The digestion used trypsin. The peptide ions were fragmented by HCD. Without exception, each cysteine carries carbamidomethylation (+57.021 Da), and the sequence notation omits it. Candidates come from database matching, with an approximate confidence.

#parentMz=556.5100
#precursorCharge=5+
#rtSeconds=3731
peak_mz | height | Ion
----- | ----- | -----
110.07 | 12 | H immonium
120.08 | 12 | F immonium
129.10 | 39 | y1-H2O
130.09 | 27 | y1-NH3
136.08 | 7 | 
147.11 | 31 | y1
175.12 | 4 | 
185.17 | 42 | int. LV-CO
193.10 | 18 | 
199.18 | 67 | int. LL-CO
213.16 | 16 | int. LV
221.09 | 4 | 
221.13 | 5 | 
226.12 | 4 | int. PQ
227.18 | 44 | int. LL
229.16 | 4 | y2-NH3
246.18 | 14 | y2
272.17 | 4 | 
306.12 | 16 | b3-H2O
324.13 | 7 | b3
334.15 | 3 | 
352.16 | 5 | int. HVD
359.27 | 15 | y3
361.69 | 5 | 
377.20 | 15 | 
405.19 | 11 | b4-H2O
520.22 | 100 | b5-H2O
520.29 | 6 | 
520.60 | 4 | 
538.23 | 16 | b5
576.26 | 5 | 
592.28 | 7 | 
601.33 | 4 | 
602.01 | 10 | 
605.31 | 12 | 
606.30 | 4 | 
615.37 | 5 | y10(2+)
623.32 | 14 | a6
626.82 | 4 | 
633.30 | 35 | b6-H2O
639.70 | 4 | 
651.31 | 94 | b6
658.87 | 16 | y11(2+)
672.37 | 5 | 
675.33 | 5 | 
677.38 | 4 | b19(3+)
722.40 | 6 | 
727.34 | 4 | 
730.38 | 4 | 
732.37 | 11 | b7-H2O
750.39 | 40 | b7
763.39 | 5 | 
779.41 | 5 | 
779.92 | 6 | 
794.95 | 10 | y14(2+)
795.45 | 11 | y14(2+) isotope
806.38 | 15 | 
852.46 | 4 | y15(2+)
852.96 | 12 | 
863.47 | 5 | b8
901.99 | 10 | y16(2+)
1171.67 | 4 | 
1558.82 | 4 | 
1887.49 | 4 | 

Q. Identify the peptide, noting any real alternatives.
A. EGHVDLVLLVDGSKSVRPQNFELVK
ID confidence: 0.99

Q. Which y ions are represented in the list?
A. y1, y2, y3, y10, y11, y14, y15 and y16.

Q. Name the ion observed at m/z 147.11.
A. The peak at m/z 147.11 is y1: the last residue (K), charge 1+.

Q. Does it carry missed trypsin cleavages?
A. 1 (after K14).

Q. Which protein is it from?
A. Matrilin-4 (MATN4, O95460), residues 382 to 406.